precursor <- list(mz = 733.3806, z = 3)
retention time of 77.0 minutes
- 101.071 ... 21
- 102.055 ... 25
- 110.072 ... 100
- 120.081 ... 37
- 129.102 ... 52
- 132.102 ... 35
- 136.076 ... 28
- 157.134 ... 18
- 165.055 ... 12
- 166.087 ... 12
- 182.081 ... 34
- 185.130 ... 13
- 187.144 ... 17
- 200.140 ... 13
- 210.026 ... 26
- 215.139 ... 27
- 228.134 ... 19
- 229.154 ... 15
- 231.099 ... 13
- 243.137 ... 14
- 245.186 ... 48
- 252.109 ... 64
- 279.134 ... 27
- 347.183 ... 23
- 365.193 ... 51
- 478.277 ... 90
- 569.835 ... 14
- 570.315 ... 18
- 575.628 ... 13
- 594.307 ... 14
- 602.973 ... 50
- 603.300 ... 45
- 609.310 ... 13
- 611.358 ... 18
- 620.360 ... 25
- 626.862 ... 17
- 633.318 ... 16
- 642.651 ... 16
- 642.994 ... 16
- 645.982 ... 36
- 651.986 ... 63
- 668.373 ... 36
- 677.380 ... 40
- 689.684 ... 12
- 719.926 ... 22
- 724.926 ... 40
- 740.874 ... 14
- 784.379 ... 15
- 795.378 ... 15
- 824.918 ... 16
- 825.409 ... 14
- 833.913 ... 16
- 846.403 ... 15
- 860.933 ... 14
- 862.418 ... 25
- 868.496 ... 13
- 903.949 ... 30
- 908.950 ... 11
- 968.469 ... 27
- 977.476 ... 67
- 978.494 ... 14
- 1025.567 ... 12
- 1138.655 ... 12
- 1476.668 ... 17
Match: HNILPSQSTDLHHSVGTELL, probability 99%
Modifications: none; Theoretical neutral mass: 2197.1127 Da; Mass error: +3.3 ppm; Intensity explained: 42%; Species: Homo sapiens; Stretches of unproven order: H1-N2, P5-T9, D10-H13, T17-E18
Assigned peaks:
m/z 101.071: Imm-Q
m/z 102.055: Imm-E
m/z 110.072: Imm-H
m/z 132.102: y1
m/z 245.186: y2
m/z 252.109: b2
m/z 347.183: b3-H2O
m/z 365.193: b3
m/z 478.277: b4
m/z 740.874: b13^2+
m/z 784.379: b14^2+
m/z 824.918: b15-H2O^2+
m/z 825.409: b15-NH3^2+
m/z 833.913: b15^2+
m/z 860.933: y16^2+
m/z 862.418: b16^2+
m/z 903.949: b17-H2O^2+
m/z 908.950: y17-NH3^2+
m/z 968.469: b18-H2O^2+
m/z 977.476: b18^2+
m/z 978.494: b9

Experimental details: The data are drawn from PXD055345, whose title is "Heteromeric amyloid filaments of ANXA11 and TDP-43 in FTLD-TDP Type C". Source species: Homo sapiens. Sample conditions: material: prefrontal cortex, sarkosyl-insoluble filament extract; clinical group: FTLD-TDP type C; extract: sarkosyl-insoluble, chymotrypsin digest; fraction: 3. The proteins were cleaved with chymotrypsin. Recorded with HCD fragmentation (instrument: Q Exactive Plus).